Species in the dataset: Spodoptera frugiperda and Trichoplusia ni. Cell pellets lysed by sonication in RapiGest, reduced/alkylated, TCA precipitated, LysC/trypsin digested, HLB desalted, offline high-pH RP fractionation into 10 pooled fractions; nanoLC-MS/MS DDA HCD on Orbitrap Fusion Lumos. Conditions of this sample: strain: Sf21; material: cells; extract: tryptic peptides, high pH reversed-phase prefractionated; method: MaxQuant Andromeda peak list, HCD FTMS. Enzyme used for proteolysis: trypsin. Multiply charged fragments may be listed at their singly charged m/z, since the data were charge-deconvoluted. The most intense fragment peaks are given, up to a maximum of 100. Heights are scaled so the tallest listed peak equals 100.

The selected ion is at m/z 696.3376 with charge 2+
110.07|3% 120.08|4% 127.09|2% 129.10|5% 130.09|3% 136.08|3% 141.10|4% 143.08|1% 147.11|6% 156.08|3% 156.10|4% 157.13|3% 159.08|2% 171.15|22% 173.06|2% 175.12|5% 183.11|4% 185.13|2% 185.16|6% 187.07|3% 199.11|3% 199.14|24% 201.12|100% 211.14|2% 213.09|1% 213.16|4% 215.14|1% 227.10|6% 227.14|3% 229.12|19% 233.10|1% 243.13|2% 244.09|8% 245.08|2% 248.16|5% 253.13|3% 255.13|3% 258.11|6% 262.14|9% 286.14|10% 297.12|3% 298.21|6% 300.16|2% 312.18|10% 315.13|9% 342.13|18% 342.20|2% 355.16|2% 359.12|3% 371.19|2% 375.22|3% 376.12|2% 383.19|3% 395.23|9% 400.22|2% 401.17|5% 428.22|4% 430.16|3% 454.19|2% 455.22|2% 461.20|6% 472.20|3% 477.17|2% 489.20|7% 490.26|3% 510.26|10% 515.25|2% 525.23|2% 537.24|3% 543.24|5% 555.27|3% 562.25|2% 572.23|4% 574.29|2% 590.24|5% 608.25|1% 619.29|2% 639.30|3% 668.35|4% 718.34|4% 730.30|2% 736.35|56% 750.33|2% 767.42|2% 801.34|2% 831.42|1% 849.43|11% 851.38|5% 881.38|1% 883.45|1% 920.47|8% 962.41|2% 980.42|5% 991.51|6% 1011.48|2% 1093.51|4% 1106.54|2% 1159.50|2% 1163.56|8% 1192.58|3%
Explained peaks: 147.11 = y1 +K, 248.16 = y2 +T, 395.23 = y3 +F, 510.26 = y4 +D, 639.30 = y5 +E, 736.35 = y6 +P, 849.43 = y7 +L, 920.47 = y8 +A, 991.51 = y9 +A, 1106.54 = y10 +D, 1163.56 = y11 +G, 229.12 = b2 +DI, 286.14 = b3 +G, 401.17 = b4 +D, 472.20 = b5 +A, 543.24 = b6 +A, 129.10 = y1-18, 130.09 = y1-17, 718.34 = y6-18, 831.42 = y7-18, 454.19 = b5-18, 525.23 = b6-18, 201.12 = a2, 515.25 = a6, 143.08 = internal AA, 157.13 = internal AL-28, 159.08 = internal DA-28, 173.06 = internal GD, 185.13 = internal AL, 187.07 = internal DA, 199.11 = internal PE-28, 211.14 = internal LP, 227.10 = internal PE, 244.09 = internal GDA, 245.08 = internal ED, 258.11 = internal DAA, 315.13 = internal GDAA, 342.13 = internal PED, 371.19 = internal DAAL, 455.22 = internal LPED, 489.20 = internal PEDF, 590.24 = internal PEDFT, 120.08 = Imm-F
Interpretation: DIGDAALPEDFTK (0.99)
Elemental formula: C61H94N14O23
Monoisotopic mass: 1390.6616 Da
Mass error: -0.7 ppm
Matched intensity: 63%
Bonds covered: 11 of 12
Measured neutral mass: 1390.661 Da
Order not fixed by the main ion series: D1-I2